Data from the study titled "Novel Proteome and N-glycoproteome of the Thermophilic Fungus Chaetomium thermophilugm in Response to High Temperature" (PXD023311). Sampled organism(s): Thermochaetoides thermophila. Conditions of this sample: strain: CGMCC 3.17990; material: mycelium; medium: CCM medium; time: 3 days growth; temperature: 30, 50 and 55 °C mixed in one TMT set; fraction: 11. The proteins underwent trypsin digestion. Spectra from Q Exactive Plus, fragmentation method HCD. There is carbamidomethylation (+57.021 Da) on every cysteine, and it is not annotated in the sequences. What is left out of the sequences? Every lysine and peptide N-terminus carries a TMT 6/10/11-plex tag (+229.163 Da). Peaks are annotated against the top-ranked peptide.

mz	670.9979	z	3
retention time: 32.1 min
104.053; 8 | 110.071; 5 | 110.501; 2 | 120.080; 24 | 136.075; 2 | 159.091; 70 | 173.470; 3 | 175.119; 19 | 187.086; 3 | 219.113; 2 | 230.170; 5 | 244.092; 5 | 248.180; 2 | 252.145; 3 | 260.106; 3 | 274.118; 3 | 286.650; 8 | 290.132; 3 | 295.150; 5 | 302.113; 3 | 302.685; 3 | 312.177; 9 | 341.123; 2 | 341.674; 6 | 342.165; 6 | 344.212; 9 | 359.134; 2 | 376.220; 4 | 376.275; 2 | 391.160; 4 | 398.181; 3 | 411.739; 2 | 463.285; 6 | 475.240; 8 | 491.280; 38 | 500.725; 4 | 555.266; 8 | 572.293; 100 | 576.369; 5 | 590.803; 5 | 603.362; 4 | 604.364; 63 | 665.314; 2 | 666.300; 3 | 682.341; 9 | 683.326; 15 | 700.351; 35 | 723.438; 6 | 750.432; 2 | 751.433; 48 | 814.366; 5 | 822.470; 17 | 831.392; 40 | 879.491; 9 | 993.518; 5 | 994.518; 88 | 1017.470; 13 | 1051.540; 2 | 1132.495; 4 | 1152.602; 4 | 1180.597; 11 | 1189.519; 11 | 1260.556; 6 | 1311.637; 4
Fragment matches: 175.119 -> y1, 312.177 -> y2, 475.240 -> y3, 572.293 -> y4, 286.650 -> y4(2+), 700.351 -> y5, 831.392 -> y6, 1017.470 -> y7, 1132.495 -> y8, 1189.519 -> y9, 1260.556 -> y10, 344.212 -> b1, 491.280 -> b2, 604.364 -> b3, 751.433 -> b4, 822.470 -> b5, 879.491 -> b6, 994.518 -> b7, 1180.597 -> b8, 1311.637 -> b9, 295.150 -> y2-NH3, 555.266 -> y4-NH3, 683.326 -> y5-NH3, 342.165 -> y5-NH3(2+), 814.366 -> y6-NH3, 500.725 -> y7-NH3(2+), 463.285 -> a2, 576.369 -> a3, 723.438 -> a4, 1152.602 -> a8, 219.113 -> FA internal, 244.092 -> AGD internal, 260.106 -> MQ internal, 274.118 -> DW-CO internal, 302.113 -> DW internal, 359.134 -> GDW internal, 391.160 -> FAGD internal, 398.181 -> PYH internal, 104.053 -> immonium M, 110.071 -> immonium H, 120.080 -> immonium F, 136.075 -> immonium Y, 159.091 -> immonium W, 230.170 -> tag ion
Hits: {"NFLFAGDWMQPYHR": "99%"}
PTMs: only the fixed ones | Theoretical neutral mass: 2009.9773 Da | Error: -2.7 ppm | Cleavages seen: 13 of 13 | Taxon: Chaetomium thermophilum